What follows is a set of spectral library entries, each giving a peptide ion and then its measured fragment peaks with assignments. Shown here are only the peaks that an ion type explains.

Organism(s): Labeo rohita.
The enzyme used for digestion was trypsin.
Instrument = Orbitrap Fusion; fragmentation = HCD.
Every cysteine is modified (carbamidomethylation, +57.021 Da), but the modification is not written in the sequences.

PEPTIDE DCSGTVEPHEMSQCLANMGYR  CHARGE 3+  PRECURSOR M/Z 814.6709
110.07   20 "imm H"
136.07   22 "imm Y"
159.08   11 "internal-GT"
175.12   31 "y(1)"
235.12   17 "internal-PH"
248.07   24 "a(2)"
276.06   48 "b(2)"
364.16   16 "internal-EPH"
395.20   16 "y(3)"
526.24   15 "y(4)"
640.28   21 "y(5)"
711.32   38 "y(6)"
798.83   35 "y(13)²⁺"
824.41   26 "y(7)"
847.36   100 "y(14)²⁺"
902.88   18 "y(15)-H2O²⁺"
984.43   32 "y(8)"
1040.46   29 "y(18)²⁺"
1074.95   12 "y(19)-H2O²⁺"
1083.96   34 "y(19)²⁺"
1199.52   27 "y(10)"
1330.55   33 "y(11)"
1459.60   19 "y(12)"
Conf.: near certain

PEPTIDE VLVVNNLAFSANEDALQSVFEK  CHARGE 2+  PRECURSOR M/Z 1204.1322
120.08   8 "imm F"
147.11   18 "y(1)"
185.16   23 "a(2)"
213.16   100 "b(2)"
229.09   22 "internal-NN"
276.15   15 "y(2)"
312.23   89 "b(3)"
313.18   26 "internal-VVN"
328.16   24 "internal-VNN"
342.17   23 "internal-NNL"
423.22   64 "y(3)"
426.27   13 "internal-LVVN"
441.24   23 "internal-VNNL"
522.29   15 "y(4)"
609.32   64 "y(5)"
622.35   37 "b(6)-NH3"
639.38   17 "b(6)"
720.35   16 "y(6)-NH3"
735.43   24 "b(7)-NH3"
737.38   44 "y(6)"
752.45   33 "b(7)"
806.47   22 "b(8)-NH3"
823.50   18 "b(8)"
850.46   18 "y(7)"
921.50   31 "y(8)"
1279.60   36 "y(11)"
1350.64   42 "y(12)"
1437.67   81 "y(13)"
1584.74   73 "y(14)"
1655.77   68 "y(15)"
Conf.: near certain

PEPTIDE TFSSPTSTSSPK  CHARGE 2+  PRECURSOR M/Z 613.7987
120.08   8 "imm F"
129.10   11 "y(1)-H2O"
130.09   3 "y(1)-NH3"
147.11   7 "y(1)"
175.07   3 "internal-SS"
221.13   100 "a(2)"
226.15   3 "y(2)-H2O"
235.11   2 "internal-FS"
244.16   20 "y(2)"
249.12   27 "b(2)"
318.14   6 "b(3)-H2O"
331.20   4 "y(3)"
336.15   5 "b(3)"
402.71   10 "y(8)²⁺"
405.17   4 "b(4)-H2O"
418.23   3 "y(4)"
437.21   3 "y(9)-H2O²⁺"
606.31   5 "y(6)"
707.35   4 "y(7)"
786.39   3 "y(8)-H2O"
804.41   37 "y(8)"
891.44   18 "y(9)"
960.46   4 "y(10)-H2O"
978.47   58 "y(10)"
Conf.: near certain

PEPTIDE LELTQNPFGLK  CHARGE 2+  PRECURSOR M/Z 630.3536
101.07   4 "imm Q"
102.05   4 "imm E"
120.08   6 "imm F"
129.10   8 "y(1)-H2O"
147.11   11 "y(1)"
212.10   7 "internal-NP"
215.14   84 "a(2)"
230.11   6 "internal-TQ"
243.11   4 "internal-QN"
243.13   100 "b(2)"
260.19   4 "y(2)"
317.22   10 "y(3)"
356.21   8 "b(3)"
452.74   4 "y(8)²⁺"
464.28   6 "y(4)"
500.28   4 "y(9)-H2O²⁺"
561.33   46 "y(5)"
658.35   4 "y(6)-NH3"
675.38   32 "y(6)"
786.41   11 "y(7)-NH3"
803.43   29 "y(7)"
904.48   70 "y(8)"
1000.53   5 "y(9)-NH3"
1017.56   70 "y(9)"
1128.59   3 "y(10)-H2O"
1146.60   16 "y(10)"
Conf.: near certain

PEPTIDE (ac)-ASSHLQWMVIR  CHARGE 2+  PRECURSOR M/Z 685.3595
110.07   59 "imm H"
159.09   14 "imm W"
175.12   39 "y(1)"
225.10   15 "internal-SH"
288.20   9 "y(2)"
397.18   20 "a(4)"
407.16   26 "b(4)-H2O"
425.17   56 "b(4)"
518.31   13 "y(4)"
538.26   19 "b(5)"
541.80   34 "y(8)²⁺"
628.82   30 "y(10)²⁺"
666.31   18 "b(6)"
676.34   16 "parent-H2O²⁺"
676.84   23 "parent-NH3²⁺"
704.39   40 "y(5)"
832.44   100 "y(6)"
852.39   11 "b(7)"
928.49   11 "y(7)-NH3"
945.52   86 "y(7)"
1169.62   17 "y(9)"
1256.65   9 "y(10)"
Conf.: near certain